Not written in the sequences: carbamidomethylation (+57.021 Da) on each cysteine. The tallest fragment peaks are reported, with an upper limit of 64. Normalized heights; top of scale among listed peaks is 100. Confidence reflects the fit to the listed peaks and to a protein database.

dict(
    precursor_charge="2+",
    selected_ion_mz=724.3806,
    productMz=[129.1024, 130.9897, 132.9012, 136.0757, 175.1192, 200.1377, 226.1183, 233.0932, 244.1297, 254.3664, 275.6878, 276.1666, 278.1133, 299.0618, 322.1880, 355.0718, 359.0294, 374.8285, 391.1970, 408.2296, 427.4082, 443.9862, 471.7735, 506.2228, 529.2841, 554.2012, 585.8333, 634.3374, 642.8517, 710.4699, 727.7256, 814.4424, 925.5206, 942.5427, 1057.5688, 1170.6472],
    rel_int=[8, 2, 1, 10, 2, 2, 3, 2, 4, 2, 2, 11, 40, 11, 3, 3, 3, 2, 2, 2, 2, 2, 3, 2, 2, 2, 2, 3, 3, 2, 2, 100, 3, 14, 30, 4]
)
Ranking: {"YNIDKPQALETR": 0.99}
PTMs: none; Mass error: -0.0 ppm; Intensity explained: 81%; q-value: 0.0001; From protein: Succinate dehydrogenase assembly factor 2, mitochondrial (LOC113508291, A0A7E5X3N2); Organism: Trichoplusia ni; Observed mass: 1446.747 Da
Assignments:
136.0757 imm Y
175.1192 y1
226.1183 internal-PQ
244.1297 internal-DK
276.1666 y2
278.1133 b2
391.1970 b3
471.7735 y8(2+)
506.2228 b4
529.2841 y9(2+)
585.8333 y10(2+)
634.3374 y11-17(2+)
642.8517 y11(2+)
814.4424 y7
925.5206 y8-17
942.5427 y8
1057.5688 y9
1170.6472 y10

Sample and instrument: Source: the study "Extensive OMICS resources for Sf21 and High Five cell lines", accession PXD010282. The study covers Spodoptera frugiperda and Trichoplusia ni. Proteolysis was carried out with trypsin. These are deconvoluted peaks, so an ion of higher charge, the precursor included, can appear at its 1+ m/z.